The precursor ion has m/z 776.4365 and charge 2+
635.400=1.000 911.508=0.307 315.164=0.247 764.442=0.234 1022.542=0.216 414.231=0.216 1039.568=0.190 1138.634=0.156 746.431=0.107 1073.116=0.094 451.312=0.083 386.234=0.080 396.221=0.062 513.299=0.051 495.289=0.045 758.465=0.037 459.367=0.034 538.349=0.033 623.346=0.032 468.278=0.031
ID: TVNVVQFEPSK(tmtpro)
Match probability: 0.99
Formula: C64[13C]7H115N15[15N]2O21
Theoretical neutral mass: 1550.8629 Da
Error: -2.9 ppm
Share of listed intensity explained: 94%
Bonds covered: 8 of 10
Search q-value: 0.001
Organism: Homo sapiens
Precursor neutral mass: 1550.858 Da
Order not shown by the fragments: T1-N3
Peak annotations:
ion	m/z
b3	315.164
a4	386.234
b4-H2O	396.221
b4	414.231
y1	451.312
b5-H2O	495.289
b5	513.299
y2	538.349
b6-H2O	623.346
y3	635.400
y4-H2O	746.431
y4	764.442
y5	911.508
y6-NH3	1022.542
y6	1039.568
y7	1138.634

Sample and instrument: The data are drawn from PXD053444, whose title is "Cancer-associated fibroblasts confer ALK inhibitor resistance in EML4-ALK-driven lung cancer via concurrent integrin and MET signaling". Sample organism: Homo sapiens. The sample: run type: fraction series; extract: whole proteome (no phospho-enrichment); tmt channels: vehicle (DMSO) or ALK inhibitor (AL1), monoculture or coculture with fibroblasts, 4 replicates each; fraction: 10. Proteins were digested with trypsin. Instrument: Q Exactive.